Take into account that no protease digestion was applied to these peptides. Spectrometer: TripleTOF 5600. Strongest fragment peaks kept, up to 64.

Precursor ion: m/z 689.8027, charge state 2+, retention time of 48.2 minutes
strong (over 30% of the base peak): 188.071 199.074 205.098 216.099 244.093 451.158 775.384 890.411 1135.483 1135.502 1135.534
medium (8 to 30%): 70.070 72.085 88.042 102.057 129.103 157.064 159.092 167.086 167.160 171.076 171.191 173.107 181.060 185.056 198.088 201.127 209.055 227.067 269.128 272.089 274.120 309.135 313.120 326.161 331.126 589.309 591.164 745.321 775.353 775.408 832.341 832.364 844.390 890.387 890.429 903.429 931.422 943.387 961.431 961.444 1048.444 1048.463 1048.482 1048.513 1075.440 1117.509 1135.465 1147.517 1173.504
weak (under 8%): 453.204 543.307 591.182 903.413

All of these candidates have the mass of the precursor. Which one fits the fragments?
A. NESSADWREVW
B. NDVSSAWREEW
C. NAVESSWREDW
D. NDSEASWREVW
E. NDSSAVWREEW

A, i.e. NESSADWREVW. b and y ions matched to peaks: 10 for A, 1 for B, 1 for C, 4 for D and 1 for E.

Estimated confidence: 99%
Matched peaks:
m/z 159.092: immonium W
m/z 205.098: y1
m/z 216.099: a2
m/z 227.067: b2-NH3
m/z 244.093: b2
m/z 313.120: b3-H2O
m/z 331.126: b3
m/z 589.309: y4
m/z 775.384: y5
m/z 890.411: y6
m/z 961.444: y7
m/z 1048.482: y8
m/z 1075.440: b9
m/z 1117.509: y9-H2O
m/z 1135.502: y9